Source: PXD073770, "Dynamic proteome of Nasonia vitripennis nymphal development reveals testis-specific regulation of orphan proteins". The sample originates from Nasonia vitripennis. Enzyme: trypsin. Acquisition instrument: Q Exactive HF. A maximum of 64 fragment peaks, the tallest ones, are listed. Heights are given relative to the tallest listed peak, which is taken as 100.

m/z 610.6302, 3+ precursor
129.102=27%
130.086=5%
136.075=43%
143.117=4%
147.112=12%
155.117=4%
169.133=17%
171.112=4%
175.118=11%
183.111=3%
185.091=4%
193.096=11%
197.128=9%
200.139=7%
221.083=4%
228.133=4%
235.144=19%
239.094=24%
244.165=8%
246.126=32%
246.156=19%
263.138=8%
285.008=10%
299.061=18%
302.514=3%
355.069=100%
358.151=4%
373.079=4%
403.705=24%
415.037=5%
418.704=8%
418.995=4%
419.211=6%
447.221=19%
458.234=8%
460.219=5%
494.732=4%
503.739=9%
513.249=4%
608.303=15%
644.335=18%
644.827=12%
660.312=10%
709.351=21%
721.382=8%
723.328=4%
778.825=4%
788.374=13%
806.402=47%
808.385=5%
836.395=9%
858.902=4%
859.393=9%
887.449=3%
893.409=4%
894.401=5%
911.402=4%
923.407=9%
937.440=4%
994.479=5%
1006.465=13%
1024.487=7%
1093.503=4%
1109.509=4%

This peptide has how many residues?
16 residues long.

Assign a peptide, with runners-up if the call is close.
IGYHHIDTSPVYGNEK [firm]

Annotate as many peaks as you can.
129.102 -> y1-H2O | 130.086 -> y1-NH3 | 136.075 -> immonium Y | 143.117 -> a2 | 147.112 -> y1 | 171.112 -> b2 | 358.151 -> int(GYH) | 403.705 -> y7²⁺ | 418.704 -> b7²⁺ | 447.221 -> y4 | 460.219 -> b8-H2O²⁺ | 503.739 -> b9-H2O²⁺ | 608.303 -> b5 | 709.351 -> y6 | 721.382 -> b6 | 806.402 -> y7 | 836.395 -> b7 | 858.902 -> y15²⁺ | 937.440 -> b8 | 994.479 -> y9 | 1006.465 -> b9-H2O | 1024.487 -> b9 | 1109.509 -> y10

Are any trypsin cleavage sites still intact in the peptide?
There are none.

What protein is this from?
NADP-dependent oxidoreductase domain-containing protein (A0A7M6W5M5), residues 67 to 82.

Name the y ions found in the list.
y1, y4, y6, y7, y9, y10 and y15.